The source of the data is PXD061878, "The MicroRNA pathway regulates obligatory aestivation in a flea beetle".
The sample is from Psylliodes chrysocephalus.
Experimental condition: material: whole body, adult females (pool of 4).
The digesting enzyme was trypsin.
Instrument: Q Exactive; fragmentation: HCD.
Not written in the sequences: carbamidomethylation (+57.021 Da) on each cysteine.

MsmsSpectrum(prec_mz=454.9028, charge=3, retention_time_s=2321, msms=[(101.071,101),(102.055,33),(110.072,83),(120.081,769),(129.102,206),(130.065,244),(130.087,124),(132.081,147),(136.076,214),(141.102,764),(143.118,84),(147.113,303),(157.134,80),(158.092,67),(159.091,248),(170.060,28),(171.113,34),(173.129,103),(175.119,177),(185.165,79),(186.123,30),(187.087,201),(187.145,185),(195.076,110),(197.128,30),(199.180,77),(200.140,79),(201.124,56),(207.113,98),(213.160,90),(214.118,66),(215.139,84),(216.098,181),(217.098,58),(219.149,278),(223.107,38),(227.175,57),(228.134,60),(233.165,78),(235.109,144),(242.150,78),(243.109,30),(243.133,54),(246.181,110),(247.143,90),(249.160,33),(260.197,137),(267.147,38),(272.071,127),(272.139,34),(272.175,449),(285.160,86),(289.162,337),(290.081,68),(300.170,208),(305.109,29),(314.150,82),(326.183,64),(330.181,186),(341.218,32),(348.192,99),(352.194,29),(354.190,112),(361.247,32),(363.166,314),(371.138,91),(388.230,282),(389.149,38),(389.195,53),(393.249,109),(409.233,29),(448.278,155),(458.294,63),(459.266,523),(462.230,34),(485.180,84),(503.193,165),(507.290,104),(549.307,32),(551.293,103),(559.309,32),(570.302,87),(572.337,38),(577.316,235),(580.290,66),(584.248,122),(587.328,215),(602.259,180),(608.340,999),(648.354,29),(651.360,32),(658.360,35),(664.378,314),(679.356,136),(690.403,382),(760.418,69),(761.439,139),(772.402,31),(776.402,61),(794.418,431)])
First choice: ECVNVALESTLK
Probability: 99%
Modifications: only the fixed ones
Molecular formula: C57H99N15O21S
Monoisotopic mass: 1361.6861 Da
Bond coverage: 10 of 11
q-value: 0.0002
Source protein: Probable enoyl-CoA hydratase, mitochondrial (PSYICH_LOCUS2354, A0A9P0G7N4)
Position in protein: 249-260
Species: Psylliodes chrysocephalus
Neutral mass: 1361.687 Da
Residues the ladder does not order: E1-C2
Matched peaks:
| m/z | ion |
|---|---|
| 147.113 | y(1) |
| 260.197 | y(2) |
| 361.247 | y(3) |
| 448.278 | y(4) |
| 577.316 | y(5) |
| 289.162 | y(5)++ |
| 690.403 | y(6) |
| 761.439 | y(7) |
| 290.081 | b(2) |
| 389.149 | b(3) |
| 503.193 | b(4) |
| 602.259 | b(5) |
| 129.102 | y(1)-H2O |
| 130.087 | y(1)-NH3 |
| 559.309 | y(5)-H2O |
| 272.071 | b(2)-H2O |
| 371.138 | b(3)-H2O |
| 485.180 | b(4)-H2O |
| 584.248 | b(5)-H2O |
| 102.055 | a(1) |